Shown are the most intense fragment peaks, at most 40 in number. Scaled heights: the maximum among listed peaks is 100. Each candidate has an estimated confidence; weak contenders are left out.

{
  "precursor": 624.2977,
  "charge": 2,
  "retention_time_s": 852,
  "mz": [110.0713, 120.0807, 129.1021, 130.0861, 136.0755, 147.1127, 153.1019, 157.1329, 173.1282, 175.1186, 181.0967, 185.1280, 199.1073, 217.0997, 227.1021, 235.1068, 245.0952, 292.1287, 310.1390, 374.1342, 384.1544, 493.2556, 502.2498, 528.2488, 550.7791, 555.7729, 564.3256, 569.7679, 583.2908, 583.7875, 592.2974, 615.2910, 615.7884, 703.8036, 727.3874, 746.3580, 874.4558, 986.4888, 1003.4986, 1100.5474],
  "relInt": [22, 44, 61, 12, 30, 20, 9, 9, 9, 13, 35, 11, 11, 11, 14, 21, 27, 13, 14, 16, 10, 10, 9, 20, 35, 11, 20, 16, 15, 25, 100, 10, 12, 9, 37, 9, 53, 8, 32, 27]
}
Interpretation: M(+15.99)PEFYNRFK
Match probability: 99%
Next best: nothing close
PTMs: oxidation on M1; Elemental formula: C58H82N14O15S; Calculated monoisotopic mass: 1246.5805 Da; Precursor mass error: +0.3 ppm; Backbone bonds with an ion: 6 of 8; Protein match: Argininosuccinate synthase (ASS1, P00966); Location: 147-155; Taxon: Homo sapiens; Residues whose order the peaks leave open: N6-F8
Annotated peaks: F immonium at 120.08, y1-H2O at 129.10, y1-NH3 at 130.09, Y immonium at 136.08, y1 at 147.11, b2-CH4SO at 181.10, internal-PE-CO at 199.11, a2 at 217.10, internal-PE at 227.10, b2 at 245.10, b3-CH4SO at 310.14, b3 at 374.13, y7++ at 502.25, y8++ at 550.78, y4 at 564.33, parent-CH4SO++ at 592.30, parent-H2O++ at 615.29, parent-NH3++ at 615.79, y5 at 727.39, y6 at 874.46, y7 at 1003.50, y8 at 1100.55

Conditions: Organism of origin: Homo sapiens. Protease: trypsin. How were the ions fragmented? By HCD.